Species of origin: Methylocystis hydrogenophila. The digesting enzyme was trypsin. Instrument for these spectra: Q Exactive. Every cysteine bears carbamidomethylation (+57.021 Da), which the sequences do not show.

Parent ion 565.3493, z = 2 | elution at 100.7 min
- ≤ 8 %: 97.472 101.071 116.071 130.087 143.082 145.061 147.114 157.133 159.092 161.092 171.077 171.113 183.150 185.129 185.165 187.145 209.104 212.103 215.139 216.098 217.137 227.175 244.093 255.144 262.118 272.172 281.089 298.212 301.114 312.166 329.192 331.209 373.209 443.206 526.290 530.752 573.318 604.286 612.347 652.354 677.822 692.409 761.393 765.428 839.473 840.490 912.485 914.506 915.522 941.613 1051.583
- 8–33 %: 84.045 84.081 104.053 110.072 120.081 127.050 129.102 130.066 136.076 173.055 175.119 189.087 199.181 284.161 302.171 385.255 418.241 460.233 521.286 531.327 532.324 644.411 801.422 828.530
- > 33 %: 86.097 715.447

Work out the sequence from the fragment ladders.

Precursor m/z = 565.3493, charge = 2+, neutral mass = 1128.684 Da.

y series from the C-terminal end, starting value H2O + H+ (19.018):
y1 175.119: +156.101 = R
y(n) 331.209: +156.090 = a mass that would fit R, or G + V
y(n) 418.241: +87.032 = S
y(n) 531.327: +113.086 = L/I
y(n) 644.411: +113.084 = L/I
y(n) 715.447: +71.036 = A
y(n) 828.530: +113.083 = L/I
y(n) 941.613: +113.083 = L/I
What remains between the final y ion and the whole peptide (MH+)? 188.08 = a mass that would fit G + M, or S + T

For the b series, read from the N-terminus and start from a proton (1.007):
b2 189.087: +188.080 = a mass that would fit G + M, or S + T
b3 302.171: +113.084 = L/I

That gives {188.080}LLALLS{156.090}R; these steps do not settle the rest. L stands for leucine or isoleucine, which have the same mass.

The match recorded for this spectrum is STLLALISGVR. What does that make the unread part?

188.080 Da is ST, whose residues add up to 188.080.
156.090 Da is GV, whose residues add up to 156.090.
Peptide mass: 1128.687 Da (calculated).

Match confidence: secure
Peak labels: 175.119 (y1), 331.209 (y3), 418.241 (y4), 531.327 (y5), 644.411 (y6), 715.447 (y7), 828.530 (y8), 941.613 (y9), 189.087 (b2), 302.171 (b3), 171.077 (b2-H2O), 284.161 (b3-H2O), 161.092 (a2), 127.050 (int(SG-H2O)), 145.061 (int(SG)), 157.133 (int(LA-CO)), 185.129 (int(LA)), 187.145 (int(TL-CO)), 199.181 (int(LL-CO)), 215.139 (int(TL)), 227.175 (int(LL)), 298.212 (int(LLA)), 86.097 (immonium L/I)